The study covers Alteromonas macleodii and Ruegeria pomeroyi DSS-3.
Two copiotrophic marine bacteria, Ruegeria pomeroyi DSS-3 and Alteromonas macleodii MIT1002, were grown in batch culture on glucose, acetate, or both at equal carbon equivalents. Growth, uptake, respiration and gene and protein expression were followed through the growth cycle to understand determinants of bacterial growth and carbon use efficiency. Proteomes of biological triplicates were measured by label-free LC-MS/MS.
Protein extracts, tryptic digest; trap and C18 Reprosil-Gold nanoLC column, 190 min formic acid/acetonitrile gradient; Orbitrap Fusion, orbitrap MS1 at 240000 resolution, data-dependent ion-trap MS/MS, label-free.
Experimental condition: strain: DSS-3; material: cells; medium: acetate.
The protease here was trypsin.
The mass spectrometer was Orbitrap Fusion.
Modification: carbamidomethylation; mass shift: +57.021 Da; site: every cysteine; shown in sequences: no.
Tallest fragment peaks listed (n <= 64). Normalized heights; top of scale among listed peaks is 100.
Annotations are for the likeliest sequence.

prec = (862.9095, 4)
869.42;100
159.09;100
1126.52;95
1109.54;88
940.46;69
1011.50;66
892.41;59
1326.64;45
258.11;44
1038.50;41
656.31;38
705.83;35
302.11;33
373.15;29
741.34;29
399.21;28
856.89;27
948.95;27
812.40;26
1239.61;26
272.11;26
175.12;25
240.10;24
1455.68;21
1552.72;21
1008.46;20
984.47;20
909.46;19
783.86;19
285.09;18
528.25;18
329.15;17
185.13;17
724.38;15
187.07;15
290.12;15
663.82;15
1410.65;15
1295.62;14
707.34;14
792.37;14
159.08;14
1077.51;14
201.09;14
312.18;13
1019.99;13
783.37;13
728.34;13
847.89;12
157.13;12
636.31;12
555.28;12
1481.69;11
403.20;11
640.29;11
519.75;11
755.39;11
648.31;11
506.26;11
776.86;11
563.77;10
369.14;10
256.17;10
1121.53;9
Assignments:
internal IA-CO 157.13
b2 159.08
Imm-W 159.09
y1 175.12
internal IA 185.13
internal DA 187.07
internal EA 201.09
internal QE-H2O 240.10
internal AAL 256.17
internal QE 258.11
b3-H2O 272.11
b3 290.12
internal WD 302.11
y2 312.18
internal QEA 329.15
internal AWD 373.15
y3 399.21
b4 403.20
y10++ 506.26
b10++ 519.75
y4 528.25
b11++ 555.28
y11++ 563.77
b12++ 648.31
y5 656.31
y13++ 663.82
b13++ 705.83
b7 724.38
y14++ 728.34
b14++ 741.34
y6 755.39
b15++ 776.86
y15-H2O++ 783.37
y15-NH3++ 783.86
y15++ 792.37
y7 812.40
y16-H2O++ 847.89
y16++ 856.89
y8 869.42
y17++ 892.41
b9 909.46
y9 940.46
y18++ 948.95
y19++ 984.47
y10 1011.50
y20++ 1019.99
b10 1038.50
y21++ 1077.51
b11 1109.54
y11 1126.52
y12 1239.61
b12 1295.62
y13 1326.64
b13 1410.65
y14 1455.68
b14 1481.69
b15 1552.72
Best match: ASMIALHGQEAWDAALAEQESIDAAGGVQESHR
Confidence in the match: 99%
Mods: none; Chemical formula: C145H226N44O52S; Calculated monoisotopic mass: 3447.6113 Da; Cleavages seen: 28 of 32; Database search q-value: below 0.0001; Source protein: TRAP transporter, DctM subunit, putative (SPO2571, Q5LQC1); Organism: Ruegeria pomeroyi; Measured neutral mass: 3447.609 Da; Order not fixed by the main ion series: A1-S2, A5-H7, G8-Q9